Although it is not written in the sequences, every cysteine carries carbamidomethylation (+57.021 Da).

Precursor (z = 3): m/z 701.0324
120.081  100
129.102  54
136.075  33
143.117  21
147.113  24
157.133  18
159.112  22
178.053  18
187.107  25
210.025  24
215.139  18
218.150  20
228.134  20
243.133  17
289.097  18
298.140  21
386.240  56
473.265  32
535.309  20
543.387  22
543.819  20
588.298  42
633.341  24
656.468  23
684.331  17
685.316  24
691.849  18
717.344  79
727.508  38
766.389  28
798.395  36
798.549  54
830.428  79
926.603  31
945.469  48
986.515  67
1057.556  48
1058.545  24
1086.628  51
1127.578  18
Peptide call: LAGGN[Deamidated]DVGIFVAGVLEDSPAAK
Confidence: 80%
Neutral mass: 2100.075 Da
Matched peaks: y1 at 147.113, y2 at 218.150, y4 at 386.240, y6 at 588.298, y7 at 717.344, y8 at 830.428, y10 at 986.515, y11 at 1057.556, b8 at 685.316, b9 at 798.395, b10 at 945.469, y1-H2O at 129.102, y5-H2O++ at 228.134, a2 at 157.133, LE-CO internal at 215.139, LE internal at 243.133, imm F at 120.081

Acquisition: Sample species: Mus musculus. The sample: material: keratinocytes; genotype: Cre-inducible TurboID-MAP3K1 transgenic. Proteolytic enzyme: trypsin. Data were collected with HCD fragmentation on Orbitrap Eclipse.